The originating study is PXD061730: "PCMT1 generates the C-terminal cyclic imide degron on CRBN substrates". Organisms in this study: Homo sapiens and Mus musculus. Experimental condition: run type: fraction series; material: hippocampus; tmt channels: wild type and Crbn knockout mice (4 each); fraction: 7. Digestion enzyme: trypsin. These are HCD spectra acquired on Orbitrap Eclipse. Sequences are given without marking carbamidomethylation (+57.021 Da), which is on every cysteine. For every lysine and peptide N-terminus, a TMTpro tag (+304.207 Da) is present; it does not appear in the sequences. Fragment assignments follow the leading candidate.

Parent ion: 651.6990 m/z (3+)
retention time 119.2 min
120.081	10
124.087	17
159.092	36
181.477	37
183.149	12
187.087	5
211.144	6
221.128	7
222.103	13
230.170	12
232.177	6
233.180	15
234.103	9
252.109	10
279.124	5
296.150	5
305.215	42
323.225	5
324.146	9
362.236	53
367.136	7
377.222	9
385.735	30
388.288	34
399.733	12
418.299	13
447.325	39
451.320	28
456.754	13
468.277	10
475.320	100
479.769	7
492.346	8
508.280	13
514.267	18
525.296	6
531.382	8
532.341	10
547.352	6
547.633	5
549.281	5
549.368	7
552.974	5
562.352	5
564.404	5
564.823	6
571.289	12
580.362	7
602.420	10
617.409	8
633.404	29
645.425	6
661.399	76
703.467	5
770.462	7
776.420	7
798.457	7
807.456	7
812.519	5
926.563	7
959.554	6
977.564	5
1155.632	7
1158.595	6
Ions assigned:
ion	m/z
y4	812.519
y5	926.563
y7	1155.632
b1	362.236
b2	475.320
b3	661.399
b4	798.457
b4++	399.733
b5++	456.754
b6++	514.267
b7++	571.289
a2	447.325
a3	633.404
a4	770.462
int. HN	252.109
int. WH-CO	296.150
int. WH	324.146
int. HND	367.136
int. NK	547.352
int. NDNK	776.420
F immonium	120.081
W immonium	159.092
cleaved tag	305.215
Match: GIWHNDNKTFL
Reliability: secure, 99%
Mods: only the fixed ones
Chemical formula: C78[13C]14H139N19[15N]4O23
Calculated monoisotopic mass: 1952.0765 Da
Explained intensity: 55%
Cleavages seen: 7 of 10
Termini: one end was not made by the enzyme